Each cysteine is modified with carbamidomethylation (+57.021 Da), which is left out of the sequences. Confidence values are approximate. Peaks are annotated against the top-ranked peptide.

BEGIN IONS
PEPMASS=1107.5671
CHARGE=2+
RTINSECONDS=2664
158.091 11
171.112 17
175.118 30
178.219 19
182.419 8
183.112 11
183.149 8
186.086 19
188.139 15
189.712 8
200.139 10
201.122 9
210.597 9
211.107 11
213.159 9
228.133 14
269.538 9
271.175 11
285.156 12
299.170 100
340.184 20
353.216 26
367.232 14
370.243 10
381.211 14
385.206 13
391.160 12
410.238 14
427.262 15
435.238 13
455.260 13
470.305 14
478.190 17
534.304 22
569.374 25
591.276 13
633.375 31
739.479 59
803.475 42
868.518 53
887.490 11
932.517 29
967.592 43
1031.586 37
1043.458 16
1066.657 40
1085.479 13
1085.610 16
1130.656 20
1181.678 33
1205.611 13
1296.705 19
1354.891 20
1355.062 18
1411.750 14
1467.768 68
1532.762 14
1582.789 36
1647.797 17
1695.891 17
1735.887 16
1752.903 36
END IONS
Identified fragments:
  175.118 y1
  435.238 y3
  534.304 y4
  633.375 y5
  803.475 y7
  932.517 y8
  1031.586 y9
  1130.656 y10
  171.112 b2
  299.170 b3
  455.260 b5
  158.091 y1-NH3
  470.305 y4-CH4SO
  569.374 y5-CH4SO
  739.479 y7-CH4SO
  868.518 y8-CH4SO
  967.592 y9-CH4SO
  1066.657 y10-CH4SO
  1181.678 y11-CH4SO
  1296.705 y12-CH4SO
  1467.768 y14-CH4SO
  1582.789 y15-CH4SO
  1695.891 y16-CH4SO
  1752.903 y17-CH4SO
  381.211 b4-NH3
  271.175 a3
  427.262 a5
  285.156 internal-GQV
  385.206 internal-VGLD
Top hit: LGQVGLDGNDDVVEGIVVM[Oxidation]LR
Assignment confidence: firm, 99%
Modifications: oxidation on M19
Elemental formula: C94H160N26O33S
Calculated monoisotopic mass: 2213.1362 Da
Precursor mass error: -7.5 ppm
Protein's organism: Flavobacterium johnsoniae
Observed mass: 2213.120 Da
Order taken from the database: L1-G2, V4-G5, L6-D11, G15-I16, M19-L20

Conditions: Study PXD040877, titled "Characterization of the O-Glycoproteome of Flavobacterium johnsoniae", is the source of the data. The sample comes from Flavobacterium johnsoniae UW101. The sample: strain: UW101; material: soluble fraction; extract: SDS-PAGE gel bands, trypsin digest. The digestion used trypsin. The instrument in this experiment was Orbitrap Fusion Lumos.